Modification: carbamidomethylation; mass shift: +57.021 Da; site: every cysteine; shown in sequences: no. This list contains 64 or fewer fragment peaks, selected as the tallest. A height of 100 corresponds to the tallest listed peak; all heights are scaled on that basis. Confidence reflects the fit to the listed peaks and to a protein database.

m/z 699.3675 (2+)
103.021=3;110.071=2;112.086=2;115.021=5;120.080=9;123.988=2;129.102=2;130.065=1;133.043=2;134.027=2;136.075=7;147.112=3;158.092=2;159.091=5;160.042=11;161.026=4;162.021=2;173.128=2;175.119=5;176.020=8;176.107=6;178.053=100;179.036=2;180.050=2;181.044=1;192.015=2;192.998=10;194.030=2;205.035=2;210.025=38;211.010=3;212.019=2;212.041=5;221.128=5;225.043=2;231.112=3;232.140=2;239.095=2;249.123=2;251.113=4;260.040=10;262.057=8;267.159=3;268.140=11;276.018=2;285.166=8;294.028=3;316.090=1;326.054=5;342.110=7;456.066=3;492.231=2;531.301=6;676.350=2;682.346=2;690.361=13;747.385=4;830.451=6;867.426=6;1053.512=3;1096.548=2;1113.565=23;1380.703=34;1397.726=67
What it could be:
1. QRPGQ[Deamidated]GLEWIGR (probable)
Calculated mass: 1396.7211 Da
Precursor mass error: -0.5 ppm
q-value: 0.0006
Fragment ions:
1397.726 → parent
1113.565 → y10
690.361 → parent-H2O²⁺
268.140 → b2-NH3
285.166 → b2
867.426 → b8
830.451 → y7
531.301 → y4
159.091 → immonium W
175.119 → y1
267.159 → b2-H2O
1053.512 → b9
232.140 → y2
158.092 → y1-NH3
112.086 → immonium R-NH3
1096.548 → y10-NH3

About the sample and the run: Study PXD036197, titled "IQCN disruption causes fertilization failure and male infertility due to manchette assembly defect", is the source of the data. The analysed material came from Mus musculus. Conditions of this sample: strain: C57BL/6J; material: testis; time: 8 weeks of age; extract: calmodulin immunoprecipitation eluate. Proteins were subjected to digestion with trypsin. The mass spectrometer was Q Exactive HF. Peaks come from MaxQuant's processed lists, in which most multiply charged fragments are given as 1+.